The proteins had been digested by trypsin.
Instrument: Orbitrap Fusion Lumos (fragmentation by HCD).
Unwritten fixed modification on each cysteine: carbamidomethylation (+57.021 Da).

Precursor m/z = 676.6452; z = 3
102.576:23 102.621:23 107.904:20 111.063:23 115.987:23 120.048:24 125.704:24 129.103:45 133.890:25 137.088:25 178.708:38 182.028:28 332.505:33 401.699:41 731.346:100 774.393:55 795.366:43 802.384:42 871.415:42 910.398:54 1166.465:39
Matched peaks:
y6 795.366
y7 +D 910.398
b6 731.346
b7 +A 802.384
b7^2+ 401.699
y1-H2O 129.103
b8-H2O 871.415
a7 774.393
Suggested sequence: FRPDTNASTQDQENYNK
Confidence: 0.90
Molecular formula: C84H126N26O33 | Calculated mass: 2026.8981 Da | Bonds covered: 4 of 16 | Precursor neutral mass: 2026.914 Da | Residues the ladder does not order: F1-N6, S8-Q10, Q12-K17